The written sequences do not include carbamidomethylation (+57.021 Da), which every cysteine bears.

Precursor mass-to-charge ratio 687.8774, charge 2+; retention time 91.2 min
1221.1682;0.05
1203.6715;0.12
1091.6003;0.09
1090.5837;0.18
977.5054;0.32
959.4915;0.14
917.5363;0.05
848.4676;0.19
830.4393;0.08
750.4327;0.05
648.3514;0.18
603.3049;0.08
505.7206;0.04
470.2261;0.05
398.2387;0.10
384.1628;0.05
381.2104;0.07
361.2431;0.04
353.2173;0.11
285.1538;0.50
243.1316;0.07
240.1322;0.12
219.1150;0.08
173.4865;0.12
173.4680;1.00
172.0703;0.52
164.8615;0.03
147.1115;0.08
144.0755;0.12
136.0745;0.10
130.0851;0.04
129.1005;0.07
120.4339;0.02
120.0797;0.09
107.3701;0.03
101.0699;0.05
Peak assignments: 172.0703 -> b1+, 285.1538 -> b2+, 977.5054 -> y9+, 848.4676 -> y8+, 1090.5837 -> y10+, 648.3514 -> y6+, 959.4915 -> y9-H2O+, 1203.6715 -> y11+, 144.0755 -> a1+, 398.2387 -> b3+, 147.1115 -> y1+, 129.1005 -> y1-H2O+, 243.1316 -> internal-IE, 381.2104 -> b3-NH3+, 101.0699 -> immonium Q, 361.2431 -> y3+, 130.0851 -> y1-NH3+
Match: (+43.01)-QLIESLGTETLK [0.85]
Elemental formula: C59H103N15O22 | Theoretical neutral mass: 1373.7402 Da | Precursor error: +0.0 ppm | Cleavages seen: 7 of 11 | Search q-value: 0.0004 | Neutral mass: 1373.740 Da

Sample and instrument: The sample material stems from Labeo rohita. The sample: material: intestine tissue; treatment: vehicle (PBS injection); time: 48 hours post infection. Proteins were subjected to digestion with trypsin. Instrument: Orbitrap Fusion (fragmentation by HCD).